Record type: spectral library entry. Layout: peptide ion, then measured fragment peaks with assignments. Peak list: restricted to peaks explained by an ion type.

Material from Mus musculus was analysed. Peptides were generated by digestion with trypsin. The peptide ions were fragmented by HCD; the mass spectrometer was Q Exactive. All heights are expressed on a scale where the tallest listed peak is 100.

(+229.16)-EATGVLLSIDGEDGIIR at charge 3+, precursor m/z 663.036
102.06 4 immonium E
158.09 5 y1-NH3
173.13 25 internal-LS-CO
175.12 34 y1
183.11 5 internal-LS-H2O
187.07 3 internal-GE
199.18 7 internal-LL-CO
201.12 13 internal-LS
227.18 4 internal-LL
230.17 18 intact tag
271.18 10 y2-NH3
286.14 4 internal-IDG
288.20 7 y2
302.10 4 internal-DGE
359.21 8 b1
430.25 8 b2
458.31 50 y4
531.30 9 b3
570.31 4 b4-H2O
573.34 11 y5
588.32 65 b4
659.39 26 a5
687.39 100 b5
759.40 37 y7
772.48 4 a6
800.47 49 b6
874.42 32 y8
913.55 5 b7
982.58 10 b8-H2O
987.51 7 y9
1074.54 14 y10
Estimated confidence: 0.99